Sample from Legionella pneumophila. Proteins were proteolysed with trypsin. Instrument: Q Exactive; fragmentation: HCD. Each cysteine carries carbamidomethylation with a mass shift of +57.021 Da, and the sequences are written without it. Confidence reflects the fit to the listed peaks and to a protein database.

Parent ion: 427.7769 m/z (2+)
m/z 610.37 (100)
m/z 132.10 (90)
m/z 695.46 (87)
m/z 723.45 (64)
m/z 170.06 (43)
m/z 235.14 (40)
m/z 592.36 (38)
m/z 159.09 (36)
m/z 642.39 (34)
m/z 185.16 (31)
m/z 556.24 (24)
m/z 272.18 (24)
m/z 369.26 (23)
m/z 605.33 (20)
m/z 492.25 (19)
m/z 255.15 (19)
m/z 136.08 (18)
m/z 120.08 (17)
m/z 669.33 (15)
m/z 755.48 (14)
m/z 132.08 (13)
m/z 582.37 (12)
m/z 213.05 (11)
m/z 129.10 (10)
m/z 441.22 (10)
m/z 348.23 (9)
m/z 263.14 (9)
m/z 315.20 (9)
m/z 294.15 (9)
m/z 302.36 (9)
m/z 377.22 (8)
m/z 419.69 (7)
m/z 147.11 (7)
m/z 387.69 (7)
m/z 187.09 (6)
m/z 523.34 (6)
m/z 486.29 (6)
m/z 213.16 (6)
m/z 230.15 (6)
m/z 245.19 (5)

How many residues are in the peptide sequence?
Length: 8 residues.

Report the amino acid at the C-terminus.
Leucine or isoleucine, L/I.

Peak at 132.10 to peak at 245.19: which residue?
The difference is 113.09, which corresponds to leucine or isoleucine (L/I), residue mass 113.08.

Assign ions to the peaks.
y1 (132.10); a2 (185.16); b2 (213.16); y2 (245.19); b3 (369.26); y5 (486.29); b5 (523.34); a6 (582.37); b6-H2O (592.36); b6 (610.37); y6 (642.39); a7 (695.46); b7 (723.45); y7 (755.48)

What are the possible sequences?
VIRPGSIL
Assignment confidence: confident

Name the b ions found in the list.
b2, b3, b5, b6 and b7.